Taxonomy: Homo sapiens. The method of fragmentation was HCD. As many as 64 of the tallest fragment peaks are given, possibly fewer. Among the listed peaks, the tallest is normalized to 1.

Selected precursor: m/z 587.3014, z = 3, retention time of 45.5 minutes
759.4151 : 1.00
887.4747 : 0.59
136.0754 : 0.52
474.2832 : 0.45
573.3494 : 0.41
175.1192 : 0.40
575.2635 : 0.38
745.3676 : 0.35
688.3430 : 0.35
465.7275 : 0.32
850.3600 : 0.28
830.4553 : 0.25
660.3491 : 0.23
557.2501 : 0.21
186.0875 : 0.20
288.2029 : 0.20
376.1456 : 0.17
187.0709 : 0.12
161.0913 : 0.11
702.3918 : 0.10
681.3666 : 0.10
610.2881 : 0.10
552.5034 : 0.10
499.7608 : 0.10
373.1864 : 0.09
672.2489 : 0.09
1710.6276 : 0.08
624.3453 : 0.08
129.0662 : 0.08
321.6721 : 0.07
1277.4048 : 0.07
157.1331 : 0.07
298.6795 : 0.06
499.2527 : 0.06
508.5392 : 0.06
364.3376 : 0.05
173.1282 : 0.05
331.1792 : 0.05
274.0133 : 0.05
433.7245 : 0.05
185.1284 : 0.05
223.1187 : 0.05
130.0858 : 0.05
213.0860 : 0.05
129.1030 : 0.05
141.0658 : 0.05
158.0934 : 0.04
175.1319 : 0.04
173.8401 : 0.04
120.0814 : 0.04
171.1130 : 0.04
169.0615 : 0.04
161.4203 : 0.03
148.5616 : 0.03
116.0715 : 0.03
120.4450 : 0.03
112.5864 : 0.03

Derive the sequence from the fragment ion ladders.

The neutral mass calculated from the precursor m/z 587.3014 and charge 3+ is 1758.882 Da.

From the C-terminus, the y series, with water plus one proton (19.018) as its origin:
y1 175.1192: +156.1014 = R
y2 288.2029: +113.0837 = L/I
y3 474.2832: +186.0803 = W
y4 573.3494: +99.0662 = V
y5 702.3918: +129.0424 = E
y6 759.4151: +57.0233 = G
y7 830.4553: +71.0402 = A
y8 887.4747: +57.0194 = G
From the final y ion to the full peptide (MH+): 872.41 = unidentified residues

b series (read from the N-terminus; start 1.007, a proton):
b ion 575.2635: +574.2562 = unidentified residues
b ion 688.3430: +113.0795 = L/I
b ion 745.3676: +57.0246 = G

Joining the ladders at b 745.3676 and y 887.4747: 128.05 = Q

That gives [574.2562]LGQGAGEVWLR; these steps do not settle the rest. Leu and Ile weigh the same, so both are written L.

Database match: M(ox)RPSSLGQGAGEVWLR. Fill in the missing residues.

574.2562 Da is M(ox)RPSS, whose residues add up to 574.253.
The whole peptide comes to 1758.884 Da, against 1758.882 measured.

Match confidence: 0.99
Marked peaks:
internal GA 129.0662
y1-NH3 158.0934
internal GE-H2O 169.0615
internal LG 171.1130
y1 175.1192
internal GQ 186.0875
internal GE 187.0709
y2 288.2029
b7++ 373.1864
b9++ 465.7275
y3 474.2832
y9-NH3++ 499.7608
b5-H2O 557.2501
y4 573.3494
b5 575.2635
b6-CH4SO 624.3453
a6 660.3491
b7-CH4SO 681.3666
b6 688.3430
y5 702.3918
b7 745.3676
y6 759.4151
y7 830.4553
y8 887.4747